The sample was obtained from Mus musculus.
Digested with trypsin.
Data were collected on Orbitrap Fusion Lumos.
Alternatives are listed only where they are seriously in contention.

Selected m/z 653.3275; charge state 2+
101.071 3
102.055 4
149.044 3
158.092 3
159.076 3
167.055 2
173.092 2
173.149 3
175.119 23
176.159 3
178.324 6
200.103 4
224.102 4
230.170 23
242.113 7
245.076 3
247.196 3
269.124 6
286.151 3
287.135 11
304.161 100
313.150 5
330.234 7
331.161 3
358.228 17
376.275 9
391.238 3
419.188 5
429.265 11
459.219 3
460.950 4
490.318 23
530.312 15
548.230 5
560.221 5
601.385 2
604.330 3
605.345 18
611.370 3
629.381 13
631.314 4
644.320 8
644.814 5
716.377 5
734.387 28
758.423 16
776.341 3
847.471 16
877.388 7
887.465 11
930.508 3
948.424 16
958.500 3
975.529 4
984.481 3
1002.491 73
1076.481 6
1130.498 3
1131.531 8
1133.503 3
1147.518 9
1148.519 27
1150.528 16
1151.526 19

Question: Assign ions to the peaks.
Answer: 175.119: y1; 304.161: y2; 419.188: y3; 548.230: y4; 776.341: y6; 877.388: y7; 948.424: y8; 358.228: b1; 429.265: b2; 530.312: b3; 629.381: b4; 758.423: b5; 887.465: b6; 1002.491: b7; 1131.531: b8; 158.092: y1-NH3; 286.151: y2-H2O; 287.135: y2-NH3; 611.370: b4-H2O; 984.481: b7-H2O; 330.234: a1; 601.385: a4; 644.320: prec-H2O^2; 644.814: prec-NH3^2; 173.092: AT internal; 245.076: ED internal; 101.071: Q immonium; 102.055: E immonium; 230.170: whole tag

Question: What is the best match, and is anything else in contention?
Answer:
#1 (+229.16)-QATVEEDQ(+0.98)R, 99%

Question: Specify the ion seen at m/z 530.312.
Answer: Identity of m/z 530.312: b3 - the first 3 residues (QAT), charge 1+.

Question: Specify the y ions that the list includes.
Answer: y1, y2, y3, y4, y6, y7 and y8.

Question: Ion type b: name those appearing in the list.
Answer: b1, b2, b3, b4, b5, b6, b7 and b8.

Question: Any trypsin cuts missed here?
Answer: Zero missed sites.